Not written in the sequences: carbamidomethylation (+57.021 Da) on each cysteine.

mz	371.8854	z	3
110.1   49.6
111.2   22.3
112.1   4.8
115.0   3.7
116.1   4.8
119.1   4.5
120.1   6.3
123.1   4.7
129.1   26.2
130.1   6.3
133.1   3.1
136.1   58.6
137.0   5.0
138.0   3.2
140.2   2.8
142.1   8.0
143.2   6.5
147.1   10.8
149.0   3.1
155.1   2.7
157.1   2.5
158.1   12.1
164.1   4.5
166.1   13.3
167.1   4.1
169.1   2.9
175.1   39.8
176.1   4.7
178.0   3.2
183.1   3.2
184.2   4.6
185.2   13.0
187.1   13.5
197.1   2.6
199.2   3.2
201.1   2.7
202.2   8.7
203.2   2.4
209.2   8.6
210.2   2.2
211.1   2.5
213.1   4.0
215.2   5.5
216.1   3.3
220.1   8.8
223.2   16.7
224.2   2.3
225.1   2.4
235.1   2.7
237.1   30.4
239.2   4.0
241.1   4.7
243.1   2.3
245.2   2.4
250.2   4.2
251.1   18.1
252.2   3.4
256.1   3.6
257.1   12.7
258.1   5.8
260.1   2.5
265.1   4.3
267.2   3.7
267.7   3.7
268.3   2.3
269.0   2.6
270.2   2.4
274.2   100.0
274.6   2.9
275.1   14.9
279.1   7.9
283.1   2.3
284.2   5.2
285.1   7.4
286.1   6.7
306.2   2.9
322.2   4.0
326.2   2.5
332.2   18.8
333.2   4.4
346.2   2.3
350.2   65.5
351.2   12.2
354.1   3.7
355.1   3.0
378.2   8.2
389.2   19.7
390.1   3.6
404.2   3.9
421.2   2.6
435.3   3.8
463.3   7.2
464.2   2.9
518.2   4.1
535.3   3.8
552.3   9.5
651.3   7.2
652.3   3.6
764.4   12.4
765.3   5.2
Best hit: LVHLVYDVR
Probability correct: 99%
Close rivals: -
Mods: none | Formula: C52H84N14O13 | Calculated mass: 1112.6342 Da | Source protein: Erythronate-4-phosphate dehydrogenase (pdxB, Q8XCR0) | Location: 312-320 | Protein's organism: Escherichia coli | Order not fixed by the main ion series: L1-V2
Peak assignments: imm. H at 110.1, imm. Y at 136.1, y1-NH3 at 158.1, y1 at 175.1, a2 at 185.2, b2 at 213.1, b4-H2O++ at 223.2, y2-NH3 at 257.1, y2 at 274.2, a3 at 322.2, b3-H2O at 332.2, b3 at 350.2, b3 13C at 351.2, y3 at 389.2, y3 13C at 390.1, b4 at 463.3, b4 13C at 464.2, y4 at 552.3, y5 at 651.3, y5 13C at 652.3, y6 at 764.4, y6 13C at 765.3

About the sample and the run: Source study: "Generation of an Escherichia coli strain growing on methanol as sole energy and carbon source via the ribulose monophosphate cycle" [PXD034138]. In terms of species, the sample is from Escherichia coli. Conditions of this sample: material: cells. Proteins were subjected to digestion with trypsin. The instrument used was Orbitrap Fusion Lumos. Fragment m/z values are accurate only to about 0.5.